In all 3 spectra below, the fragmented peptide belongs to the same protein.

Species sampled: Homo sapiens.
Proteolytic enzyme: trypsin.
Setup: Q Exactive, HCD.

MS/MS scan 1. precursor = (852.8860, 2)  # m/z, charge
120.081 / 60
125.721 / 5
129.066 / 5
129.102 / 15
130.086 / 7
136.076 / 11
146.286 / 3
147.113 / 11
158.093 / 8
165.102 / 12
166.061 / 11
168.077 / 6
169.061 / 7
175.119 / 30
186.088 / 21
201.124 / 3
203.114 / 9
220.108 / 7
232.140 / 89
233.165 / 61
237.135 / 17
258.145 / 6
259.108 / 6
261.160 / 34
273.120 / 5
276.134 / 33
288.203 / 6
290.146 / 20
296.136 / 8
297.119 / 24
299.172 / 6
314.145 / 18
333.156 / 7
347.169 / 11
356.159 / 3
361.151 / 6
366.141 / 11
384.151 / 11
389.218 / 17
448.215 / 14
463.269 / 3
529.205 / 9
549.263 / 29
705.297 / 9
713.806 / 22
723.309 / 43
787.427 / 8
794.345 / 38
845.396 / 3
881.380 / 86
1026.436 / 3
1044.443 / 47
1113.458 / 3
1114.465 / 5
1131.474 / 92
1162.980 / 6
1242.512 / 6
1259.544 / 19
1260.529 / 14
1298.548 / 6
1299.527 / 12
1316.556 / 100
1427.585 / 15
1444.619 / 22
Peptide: IFQGQSYSAC(pam)TTDGR - 99%
Peak annotations: imm(F) = 120.081; imm(Y) = 136.076; y(1)-NH3 = 158.093; y(1) = 175.119; int. QG = 186.088; y(2) = 232.140; a(2) = 233.165; b(2) = 261.160; int. GQS = 273.120; int. FQ = 276.134; int. QGQ = 314.145; int. FQG = 333.156; y(3) = 347.169; b(3) = 389.218; y(4) = 448.215; y(5) = 549.263; y(6)-H2O = 705.297; y(13)-H2O++ = 713.806; y(6) = 723.309; y(7) = 794.345; y(8) = 881.380; y(9)-H2O = 1026.436; y(9) = 1044.443; y(10)-H2O = 1113.458; y(10) = 1131.474; y(11)-NH3 = 1242.512; y(11) = 1259.544; y(12)-H2O = 1298.548; y(12)-NH3 = 1299.527; y(12) = 1316.556; y(13)-NH3 = 1427.585; y(13) = 1444.619

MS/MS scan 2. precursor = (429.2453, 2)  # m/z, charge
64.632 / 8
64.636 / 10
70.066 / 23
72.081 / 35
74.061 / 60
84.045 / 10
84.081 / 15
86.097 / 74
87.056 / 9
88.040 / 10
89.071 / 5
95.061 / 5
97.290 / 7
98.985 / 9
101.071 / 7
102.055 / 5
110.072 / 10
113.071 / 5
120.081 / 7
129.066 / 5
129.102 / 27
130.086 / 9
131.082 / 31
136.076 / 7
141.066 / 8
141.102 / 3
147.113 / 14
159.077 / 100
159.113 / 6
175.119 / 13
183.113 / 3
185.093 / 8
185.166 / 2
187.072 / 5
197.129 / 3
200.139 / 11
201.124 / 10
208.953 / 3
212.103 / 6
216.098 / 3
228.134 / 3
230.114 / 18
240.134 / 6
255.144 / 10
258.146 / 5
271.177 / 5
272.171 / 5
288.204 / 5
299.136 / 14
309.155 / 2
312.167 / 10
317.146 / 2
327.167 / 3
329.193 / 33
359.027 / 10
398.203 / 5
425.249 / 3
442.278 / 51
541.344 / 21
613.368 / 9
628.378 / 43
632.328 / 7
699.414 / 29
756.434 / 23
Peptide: TGASVLGPR - 99%
Peak annotations: imm(P) = 70.066; imm(V) = 72.081; a(1) = 74.061; imm(L/I) = 86.097; int. GA-CO = 101.071; int. GA = 129.066; a(2) = 131.082; b(2)-H2O = 141.066; b(2) = 159.077; y(1) = 175.119; b(3)-H2O = 212.103; int. GAS = 216.098; b(3) = 230.114; int. ASV-H2O = 240.134; y(2)-NH3 = 255.144; int. ASV = 258.146; y(5)++ = 271.177; y(2) = 272.171; b(4)-H2O = 299.136; y(3)-NH3 = 312.167; b(4) = 317.146; y(3) = 329.193; b(5)-H2O = 398.203; y(4)-NH3 = 425.249; y(4) = 442.278; y(5) = 541.344; y(6) = 628.378; y(7) = 699.414; y(8) = 756.434

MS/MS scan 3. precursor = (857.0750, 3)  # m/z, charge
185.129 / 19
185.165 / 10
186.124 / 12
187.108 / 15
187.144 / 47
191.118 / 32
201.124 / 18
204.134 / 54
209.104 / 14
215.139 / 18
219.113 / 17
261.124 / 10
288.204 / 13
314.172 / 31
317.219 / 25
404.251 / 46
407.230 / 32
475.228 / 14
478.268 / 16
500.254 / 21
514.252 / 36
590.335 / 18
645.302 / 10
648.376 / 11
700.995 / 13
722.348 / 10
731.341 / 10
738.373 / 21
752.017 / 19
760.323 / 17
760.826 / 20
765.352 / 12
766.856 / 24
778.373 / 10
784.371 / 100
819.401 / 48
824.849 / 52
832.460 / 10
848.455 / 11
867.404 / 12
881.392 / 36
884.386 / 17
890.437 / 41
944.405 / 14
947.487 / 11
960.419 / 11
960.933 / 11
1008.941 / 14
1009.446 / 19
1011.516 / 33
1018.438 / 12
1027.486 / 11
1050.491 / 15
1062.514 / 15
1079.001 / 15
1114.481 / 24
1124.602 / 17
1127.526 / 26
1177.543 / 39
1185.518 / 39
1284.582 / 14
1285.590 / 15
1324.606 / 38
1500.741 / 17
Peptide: AFPPGPGIQGDAHFDDDELWSLGK - 99%
Peak annotations: y(2)-H2O = 186.124; y(2)-NH3 = 187.108; a(2) = 191.118; y(2) = 204.134; b(2) = 219.113; y(3) = 317.219; y(4) = 404.251; y(5) = 590.335; y(12)++ = 731.341; y(21)+++ = 752.017; y(13)++ = 766.856; y(22)+++ = 784.371; y(7) = 832.460; y(8) = 947.487; y(19)++ = 1050.491; y(9) = 1062.514; y(20)++ = 1079.001; y(21)++ = 1127.526; y(10) = 1177.543; y(11) = 1324.606

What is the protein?
Matrix metalloproteinase-9 (MMP9, P14780).

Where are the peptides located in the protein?
AFPPGPGIQGDAHFDDDELWSLGK (191-214), IFQGQSYSACTTDGR (293-307), TGASVLGPR (591-599).

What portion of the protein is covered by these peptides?
7% of the sequence (48 out of 707 residues).